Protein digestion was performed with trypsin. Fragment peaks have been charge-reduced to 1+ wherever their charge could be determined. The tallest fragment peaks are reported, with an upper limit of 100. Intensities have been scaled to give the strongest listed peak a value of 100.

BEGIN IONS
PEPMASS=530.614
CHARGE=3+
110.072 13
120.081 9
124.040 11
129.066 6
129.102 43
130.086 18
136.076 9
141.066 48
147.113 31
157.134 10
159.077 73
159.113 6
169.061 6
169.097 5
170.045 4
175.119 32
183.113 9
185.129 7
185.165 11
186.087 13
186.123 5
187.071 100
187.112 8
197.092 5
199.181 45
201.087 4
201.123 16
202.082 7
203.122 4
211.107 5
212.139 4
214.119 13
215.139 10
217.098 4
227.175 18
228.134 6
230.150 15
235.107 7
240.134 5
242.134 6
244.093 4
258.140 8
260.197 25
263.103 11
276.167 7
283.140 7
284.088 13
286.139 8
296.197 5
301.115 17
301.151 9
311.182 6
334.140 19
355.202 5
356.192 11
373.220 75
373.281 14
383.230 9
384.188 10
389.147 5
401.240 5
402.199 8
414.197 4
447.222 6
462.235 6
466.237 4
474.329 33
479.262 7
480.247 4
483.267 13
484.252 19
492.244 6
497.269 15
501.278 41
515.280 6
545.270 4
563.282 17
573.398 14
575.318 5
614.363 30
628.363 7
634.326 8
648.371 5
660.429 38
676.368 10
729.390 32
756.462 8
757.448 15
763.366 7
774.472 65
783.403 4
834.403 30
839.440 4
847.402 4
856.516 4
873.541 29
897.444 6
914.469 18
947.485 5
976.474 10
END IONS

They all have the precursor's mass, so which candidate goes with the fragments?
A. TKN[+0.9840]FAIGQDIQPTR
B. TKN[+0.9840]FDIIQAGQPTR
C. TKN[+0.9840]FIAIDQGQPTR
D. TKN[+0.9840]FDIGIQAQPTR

A (TKN[+0.9840]FAIGQDIQPTR).

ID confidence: good, 95%
Fragment matches:
120.081: immonium F
175.119: y1
187.112: y3(2+)
212.139: b2-18
230.150: b2
242.134: y4-18(2+)
276.167: y2
301.115: internal GQD
334.140: internal N[+0.9840]FA
356.192: y3-17
373.220: y3
414.197: internal IGQD
447.222: internal N[+0.9840]FAI
462.235: internal KN[+0.9840]FA
483.267: y4-18
484.252: y4-17
492.244: b4
501.278: y4
545.270: b5-18
563.282: b5
614.363: y5
648.371: a6
676.368: b6
729.390: y6
839.440: y7-18
897.444: y8-17
914.469: y8
976.474: b9